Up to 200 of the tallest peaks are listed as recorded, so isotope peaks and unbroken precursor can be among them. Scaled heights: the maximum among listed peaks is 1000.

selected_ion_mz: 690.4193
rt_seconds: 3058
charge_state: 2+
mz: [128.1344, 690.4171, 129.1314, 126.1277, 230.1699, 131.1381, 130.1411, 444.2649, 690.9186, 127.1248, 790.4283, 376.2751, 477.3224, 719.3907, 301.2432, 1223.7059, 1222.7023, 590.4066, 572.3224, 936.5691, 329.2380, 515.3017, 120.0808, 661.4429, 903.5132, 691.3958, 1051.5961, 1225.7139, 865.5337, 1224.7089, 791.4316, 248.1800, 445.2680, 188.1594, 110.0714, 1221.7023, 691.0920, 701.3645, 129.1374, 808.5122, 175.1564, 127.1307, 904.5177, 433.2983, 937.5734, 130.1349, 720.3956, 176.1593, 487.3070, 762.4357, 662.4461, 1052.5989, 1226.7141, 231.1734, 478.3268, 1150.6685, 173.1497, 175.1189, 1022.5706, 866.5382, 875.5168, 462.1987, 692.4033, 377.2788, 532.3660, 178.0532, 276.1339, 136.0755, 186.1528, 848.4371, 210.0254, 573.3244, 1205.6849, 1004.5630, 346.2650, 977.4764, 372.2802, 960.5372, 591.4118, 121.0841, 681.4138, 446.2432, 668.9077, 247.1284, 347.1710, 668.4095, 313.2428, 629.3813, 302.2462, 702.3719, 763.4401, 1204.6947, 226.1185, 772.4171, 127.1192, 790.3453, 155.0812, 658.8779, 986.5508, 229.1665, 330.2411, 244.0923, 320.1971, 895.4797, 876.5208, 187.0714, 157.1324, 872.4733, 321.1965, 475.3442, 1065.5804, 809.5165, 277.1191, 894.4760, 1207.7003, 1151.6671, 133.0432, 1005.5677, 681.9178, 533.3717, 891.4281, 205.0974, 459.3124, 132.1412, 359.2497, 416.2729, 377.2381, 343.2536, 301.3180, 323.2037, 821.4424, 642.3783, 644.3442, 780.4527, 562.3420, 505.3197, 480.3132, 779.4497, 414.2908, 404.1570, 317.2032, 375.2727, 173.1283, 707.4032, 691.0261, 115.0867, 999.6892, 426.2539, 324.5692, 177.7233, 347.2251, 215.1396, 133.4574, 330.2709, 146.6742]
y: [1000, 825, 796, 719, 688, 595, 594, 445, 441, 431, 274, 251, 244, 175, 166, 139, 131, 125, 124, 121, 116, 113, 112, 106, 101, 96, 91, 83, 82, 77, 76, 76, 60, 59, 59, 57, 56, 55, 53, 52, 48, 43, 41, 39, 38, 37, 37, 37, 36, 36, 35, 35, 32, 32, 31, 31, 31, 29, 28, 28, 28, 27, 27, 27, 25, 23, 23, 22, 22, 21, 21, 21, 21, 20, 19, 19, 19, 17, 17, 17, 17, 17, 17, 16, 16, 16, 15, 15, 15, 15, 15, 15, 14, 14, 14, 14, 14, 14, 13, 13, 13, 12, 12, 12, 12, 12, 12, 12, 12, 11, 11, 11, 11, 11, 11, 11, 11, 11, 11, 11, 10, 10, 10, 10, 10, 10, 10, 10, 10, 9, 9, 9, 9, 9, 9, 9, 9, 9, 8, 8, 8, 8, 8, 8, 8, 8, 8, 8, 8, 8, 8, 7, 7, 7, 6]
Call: [+229.1629]-VDAGFAITK[+229.1629]
Confidence: firm
Other contenders: none
PTMs: a TMT 6/10/11-plex tag on the N-terminus and a TMT 6/10/11-plex tag on K9
Formula: C58[13C]8H108N12[15N]2O17
Calculated monoisotopic mass: 1378.8226 Da
Share of listed intensity explained: 84%
Bond coverage: 8 of 8
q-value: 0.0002
Measured neutral mass: 1378.824 Da
Fragment assignments: reporter ion at 128.1344; precursor(2+) at 690.4171; reporter ion at 129.1314; reporter ion at 126.1277; cleaved tag at 230.1699; reporter ion at 131.1381; reporter ion at 130.1411; b2 at 444.2649; precursor(2+)+i at 690.9186; reporter ion at 127.1248; b6 at 790.4283; y1 at 376.2751; y2 at 477.3224; b5 at 719.3907; a1 at 301.2432; y3 at 590.4066; b4 at 572.3224; y7 at 936.5691; b1 at 329.2380; b3 at 515.3017; imm F at 120.0808; y4 at 661.4429; b7 at 903.5132; a5 at 691.3958; y8 at 1051.5961; y6 at 865.5337; b6+i at 791.4316; b2+i at 445.2680; reporter ion at 129.1374; y5 at 808.5122; reporter ion at 127.1307; b7+i at 904.5177; y7+i at 937.5734; reporter ion at 130.1349; b5+i at 720.3956; a3 at 487.3070; a6 at 762.4357; y4+i at 662.4461; y8+i at 1052.5989; cleaved tag+i at 231.1734; y2+i at 478.3268; y6+i at 866.5382; a7 at 875.5168; a5+i at 692.4033; y1+i at 377.2788; AGF internal at 276.1339; b4+i at 573.3244; b8 at 1004.5630; y3+i at 591.4118; imm F+i at 121.0841; precursor-H2O(2+) at 681.4138; AGFA internal at 347.1710; a1+i at 302.2462; a6+i at 763.4401; b6-H2O at 772.4171; reporter ion at 127.1192; b8-H2O at 986.5508; b1+i at 330.2411; DAG internal at 244.0923; a7+i at 876.5208; DA internal at 187.0714; y5+i at 809.5165; b8+i at 1005.5677; precursor-H2O(2+)+i at 681.9178; GF internal at 205.0974; y2-H2O at 459.3124; reporter ion+i at 132.1412; y1-NH3 at 359.2497; a2 at 416.2729; b2-H2O at 426.2539; IT internal at 215.1396

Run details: Enzyme: trypsin.